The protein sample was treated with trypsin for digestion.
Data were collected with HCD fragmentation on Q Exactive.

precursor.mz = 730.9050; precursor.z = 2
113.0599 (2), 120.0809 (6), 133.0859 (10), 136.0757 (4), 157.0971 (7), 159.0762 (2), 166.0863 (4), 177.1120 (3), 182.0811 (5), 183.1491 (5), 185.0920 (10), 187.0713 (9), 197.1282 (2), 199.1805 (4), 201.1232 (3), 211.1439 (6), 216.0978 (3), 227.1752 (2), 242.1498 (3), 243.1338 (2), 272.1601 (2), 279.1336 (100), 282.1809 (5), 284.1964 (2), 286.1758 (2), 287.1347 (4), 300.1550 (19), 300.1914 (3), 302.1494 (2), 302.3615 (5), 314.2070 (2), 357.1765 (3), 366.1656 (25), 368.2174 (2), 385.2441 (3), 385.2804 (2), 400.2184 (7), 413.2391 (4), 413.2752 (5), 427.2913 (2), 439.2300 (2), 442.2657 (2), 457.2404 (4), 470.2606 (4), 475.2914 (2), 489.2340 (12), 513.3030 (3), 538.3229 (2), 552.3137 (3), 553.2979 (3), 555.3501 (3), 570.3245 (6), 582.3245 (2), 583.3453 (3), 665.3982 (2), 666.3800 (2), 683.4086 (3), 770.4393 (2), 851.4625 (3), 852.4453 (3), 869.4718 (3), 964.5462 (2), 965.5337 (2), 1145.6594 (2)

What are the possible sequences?
GELIGINTAIISPY (firm, 99%)

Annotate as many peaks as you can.
  182.08 y(1)
  279.13 y(2)
  366.17 y(3)
  187.07 b(2)
  300.16 b(3)
  413.24 b(4)
  470.26 b(5)
  583.35 b(6)
  869.47 b(9)
  851.46 b(9)-H2O
  852.45 b(9)-NH3
  964.55 b(10)-H2O
  965.53 b(10)-NH3
  159.08 a(2)
  272.16 a(3)
  385.24 a(4)
  442.27 a(5)
  555.35 a(6)
  157.10 int. SP-CO
  185.09 int. SP
  199.18 int. LI-CO
  201.12 int. IS
  216.10 int. NT
  227.18 int. LI
  243.13 int. EL
  284.20 int. LIG
  286.18 int. TAI
  287.13 int. NTA
  314.21 int. IIS
  400.22 int. INTA
  136.08 imm. Y